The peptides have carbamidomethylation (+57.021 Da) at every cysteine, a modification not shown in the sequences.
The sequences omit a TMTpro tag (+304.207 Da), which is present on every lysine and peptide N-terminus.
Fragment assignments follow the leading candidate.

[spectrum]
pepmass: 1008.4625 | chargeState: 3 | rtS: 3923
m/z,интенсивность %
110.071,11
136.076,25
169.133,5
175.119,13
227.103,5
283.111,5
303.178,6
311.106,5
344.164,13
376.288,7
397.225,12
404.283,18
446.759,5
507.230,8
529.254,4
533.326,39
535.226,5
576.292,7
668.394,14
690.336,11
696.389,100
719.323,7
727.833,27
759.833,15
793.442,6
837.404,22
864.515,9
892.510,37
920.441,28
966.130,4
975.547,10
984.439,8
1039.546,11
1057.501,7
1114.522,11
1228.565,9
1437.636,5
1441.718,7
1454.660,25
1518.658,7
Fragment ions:
y1 175.119
y2 303.178
y4 576.292
y5 690.336
y6 837.404
y7 984.439
y12 1518.658
y12^2+ 759.833
b1 404.283
b2 533.326
b3 696.389
b4 793.442
b5 892.510
b6 1039.546
y7-CH4SO 920.441
y8-CH4SO 1057.501
y9-CH4SO 1114.522
y10-CH4SO 1228.565
y12-CH4SO 1454.660
y12-CH4SO^2+ 727.833
b6-CH4SO 975.547
b10-CH4SO 1441.718
a1 376.288
a3 668.394
a5 864.515
int. PE 227.103
int. M[Oxidation]Y-CO 283.111
int. M[Oxidation]Y 311.106
int. PVM[Oxidation] 344.164
int. YPVM[Oxidation] 507.230
int. PENGH 535.226
imm H 110.071
imm Y 136.076
Plausible peptides:
1) VEYPVM[Oxidation]YSTDPENGHM[Oxidation]FNCIQR	firm, 99%
Monoisotopic mass: 3022.3584 Da; Cleavages seen: 13 of 21; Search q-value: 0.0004; Taxon: Mus musculus; Measured neutral mass: 3022.366 Da

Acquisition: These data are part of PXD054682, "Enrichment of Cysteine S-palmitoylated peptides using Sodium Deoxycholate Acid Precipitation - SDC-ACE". Species listed for the study: Acyrthosiphon pisum and Mus musculus. The sample: material: tissue membrane protein fraction (pooled TMT mix of six tissues); tmt channels: kidney, heart, brain, liver, brown adipose tissue, white adipose tissue (2 replicates each), tissue mixture; extract: SDC-ACE enriched de-palmitoylated peptides; method: TMTpro labelling, high pH RP fractionation, Orbitrap Exploris 480, HCD; fraction: high pH fraction 04. The peptides result from digestion with trypsin. The method of fragmentation was HCD.